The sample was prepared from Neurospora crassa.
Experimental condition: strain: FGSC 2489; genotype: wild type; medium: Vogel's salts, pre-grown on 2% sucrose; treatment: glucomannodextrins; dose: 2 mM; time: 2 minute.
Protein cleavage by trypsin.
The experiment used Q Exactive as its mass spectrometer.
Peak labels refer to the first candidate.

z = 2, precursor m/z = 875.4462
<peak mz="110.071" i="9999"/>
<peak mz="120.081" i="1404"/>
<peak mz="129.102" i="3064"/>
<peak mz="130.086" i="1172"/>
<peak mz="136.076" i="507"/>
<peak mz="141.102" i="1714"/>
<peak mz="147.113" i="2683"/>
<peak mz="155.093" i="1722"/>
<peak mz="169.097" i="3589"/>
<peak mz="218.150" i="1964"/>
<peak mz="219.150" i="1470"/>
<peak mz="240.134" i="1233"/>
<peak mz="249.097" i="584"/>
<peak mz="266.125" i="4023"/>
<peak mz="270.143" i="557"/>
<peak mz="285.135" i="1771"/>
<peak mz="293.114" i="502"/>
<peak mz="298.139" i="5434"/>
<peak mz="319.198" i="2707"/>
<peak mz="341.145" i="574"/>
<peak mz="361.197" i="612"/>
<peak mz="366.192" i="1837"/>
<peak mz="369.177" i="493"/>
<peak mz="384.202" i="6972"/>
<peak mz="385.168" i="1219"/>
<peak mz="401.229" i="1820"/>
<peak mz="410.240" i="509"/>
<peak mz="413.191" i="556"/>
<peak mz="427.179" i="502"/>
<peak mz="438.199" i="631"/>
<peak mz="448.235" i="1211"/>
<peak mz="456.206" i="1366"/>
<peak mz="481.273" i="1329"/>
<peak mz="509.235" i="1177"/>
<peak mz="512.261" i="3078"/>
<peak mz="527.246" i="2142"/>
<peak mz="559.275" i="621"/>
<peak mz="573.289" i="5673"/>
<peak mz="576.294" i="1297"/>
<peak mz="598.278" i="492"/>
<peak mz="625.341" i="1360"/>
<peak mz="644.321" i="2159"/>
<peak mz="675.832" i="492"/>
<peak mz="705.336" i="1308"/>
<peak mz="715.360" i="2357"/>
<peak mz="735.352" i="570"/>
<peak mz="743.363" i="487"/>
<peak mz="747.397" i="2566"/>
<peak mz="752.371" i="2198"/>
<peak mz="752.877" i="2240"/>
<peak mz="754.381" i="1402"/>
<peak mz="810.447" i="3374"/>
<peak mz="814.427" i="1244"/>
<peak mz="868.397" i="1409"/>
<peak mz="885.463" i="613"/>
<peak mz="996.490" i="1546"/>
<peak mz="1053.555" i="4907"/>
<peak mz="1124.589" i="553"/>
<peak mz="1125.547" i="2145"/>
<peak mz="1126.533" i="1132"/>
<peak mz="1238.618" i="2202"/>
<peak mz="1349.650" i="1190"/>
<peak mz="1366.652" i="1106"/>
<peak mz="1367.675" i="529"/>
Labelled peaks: 147.11 y1 +K; 218.15 y2 +A; 319.20 y3 +T; 448.24 y4 +E; 576.29 y5 +Q; 705.34 y6 +E; 868.40 y7 +Y; 996.49 y8 +K; 1125.55 y9 +E; 1238.62 y10 +L; 1366.65 y11 +Q; 752.37 y12(2+) +H; 384.20 b3 +VFH; 512.26 b4 +Q; 625.34 b5 +L; 754.38 b6 +E; 129.10 y1-18; 130.09 y1-17; 559.28 y5-17; 1349.65 y11-17; 743.36 y12-18(2+); 366.19 b3-18; 219.15 a2; 266.13 int. HQ; 285.14 int. FH; 413.19 int. FHQ; 110.07 immonium H; 120.08 immonium F; 136.08 immonium Y; 752.88 y12(2+) 13C
Possible sequences:
1. VFHQLEKYEQETAK [0.99]
Mods: none
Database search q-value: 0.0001
Species: Neurospora crassa
Measured neutral mass: 1748.878 Da
Residues whose order the peaks leave open: V1-F2